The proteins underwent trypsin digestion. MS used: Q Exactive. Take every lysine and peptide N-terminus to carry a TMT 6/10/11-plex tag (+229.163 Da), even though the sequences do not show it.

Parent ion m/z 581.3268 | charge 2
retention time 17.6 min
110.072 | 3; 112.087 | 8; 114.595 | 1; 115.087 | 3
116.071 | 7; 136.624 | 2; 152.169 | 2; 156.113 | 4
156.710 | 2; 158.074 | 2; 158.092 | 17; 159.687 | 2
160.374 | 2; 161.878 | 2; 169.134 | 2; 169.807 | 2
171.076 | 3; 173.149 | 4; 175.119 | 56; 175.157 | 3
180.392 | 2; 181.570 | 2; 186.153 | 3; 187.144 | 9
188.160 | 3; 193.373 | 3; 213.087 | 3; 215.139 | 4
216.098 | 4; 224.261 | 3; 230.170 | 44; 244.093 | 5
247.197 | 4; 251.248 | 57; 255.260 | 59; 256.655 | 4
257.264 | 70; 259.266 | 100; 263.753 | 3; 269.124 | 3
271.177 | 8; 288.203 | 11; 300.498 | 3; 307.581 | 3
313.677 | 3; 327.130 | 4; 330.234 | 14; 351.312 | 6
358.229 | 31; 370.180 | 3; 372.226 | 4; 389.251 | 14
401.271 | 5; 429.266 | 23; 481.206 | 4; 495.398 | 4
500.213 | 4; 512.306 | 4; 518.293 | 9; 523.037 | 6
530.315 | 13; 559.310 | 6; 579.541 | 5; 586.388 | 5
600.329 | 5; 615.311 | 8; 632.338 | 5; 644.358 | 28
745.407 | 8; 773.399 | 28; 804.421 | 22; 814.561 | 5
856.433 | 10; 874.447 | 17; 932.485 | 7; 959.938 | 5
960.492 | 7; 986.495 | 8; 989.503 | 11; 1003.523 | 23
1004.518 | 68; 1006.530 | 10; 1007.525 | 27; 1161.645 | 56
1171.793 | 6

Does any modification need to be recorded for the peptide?
No modification to report.

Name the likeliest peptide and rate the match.
QATNETLR
Chance of being right: 0.99
Could also be: -

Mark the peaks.
175.119  y1
288.203  y2
389.251  y3
518.293  y4
632.338  y5
804.421  y7
358.229  b1
429.266  b2
530.315  b3
644.358  b4
773.399  b5
874.447  b6
158.092  y1-NH3
271.177  y2-NH3
372.226  y3-NH3
615.311  y5-NH3
512.306  b3-H2O
856.433  b6-H2O
330.234  a1
401.271  a2
745.407  a5
1161.645  precursor
112.087  immonium R-NH3
230.170  cleaved tag

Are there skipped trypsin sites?
None.

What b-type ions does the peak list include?
b1, b2, b3, b4, b5 and b6.

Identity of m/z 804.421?
The signal at m/z 804.421 corresponds to y7, namely the last 7 residues (ATNETLR), charge 1+.